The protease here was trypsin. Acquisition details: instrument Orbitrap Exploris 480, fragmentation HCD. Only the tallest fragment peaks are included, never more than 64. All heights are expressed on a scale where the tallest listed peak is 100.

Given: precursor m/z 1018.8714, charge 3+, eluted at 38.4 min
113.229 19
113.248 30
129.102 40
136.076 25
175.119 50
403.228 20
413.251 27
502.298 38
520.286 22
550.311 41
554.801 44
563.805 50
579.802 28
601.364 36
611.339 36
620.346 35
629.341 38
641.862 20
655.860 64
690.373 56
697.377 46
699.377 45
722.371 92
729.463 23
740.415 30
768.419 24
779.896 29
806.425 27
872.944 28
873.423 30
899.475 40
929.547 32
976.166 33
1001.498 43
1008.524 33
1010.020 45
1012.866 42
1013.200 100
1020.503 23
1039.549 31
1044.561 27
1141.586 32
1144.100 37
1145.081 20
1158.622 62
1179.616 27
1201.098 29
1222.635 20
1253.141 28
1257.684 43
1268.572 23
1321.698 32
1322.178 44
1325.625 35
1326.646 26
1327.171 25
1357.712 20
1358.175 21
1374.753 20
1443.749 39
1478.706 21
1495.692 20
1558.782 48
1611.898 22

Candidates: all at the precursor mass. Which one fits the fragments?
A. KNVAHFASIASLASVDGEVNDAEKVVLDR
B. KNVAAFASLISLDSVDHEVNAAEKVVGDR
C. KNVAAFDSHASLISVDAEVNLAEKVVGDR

KNVAHFASIASLASVDGEVNDAEKVVLDR, option A.

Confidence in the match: 0.99
Peak identities:
ion	m/z
y1	175.119
y3	403.228
b4	413.251
y4	502.298
b10^2	520.286
b5	550.311
b11-H2O^2	554.801
b11^2	563.805
y10^2	579.802
y5	601.364
b12-H2O^2	611.339
b12^2	620.346
y11^2	629.341
b13^2	655.860
b14-H2O^2	690.373
b6	697.377
b14^2	699.377
y13^2	722.371
y6	729.463
b15-NH3^2	740.415
b7	768.419
y14^2	779.896
b16^2	806.425
y16^2	872.944
b18^2	899.475
y8	929.547
y28^3	976.166
y19^2	1008.524
precursor-H2O^3	1012.866
precursor-NH3^3	1013.200
b10	1039.549
y9	1044.561
y10-NH3	1141.586
y22^2	1144.100
y10	1158.622
y23^2	1179.616
b12-NH3	1222.635
y24^2	1253.141
y11	1257.684
y25^2	1321.698
y13	1443.749
y14	1558.782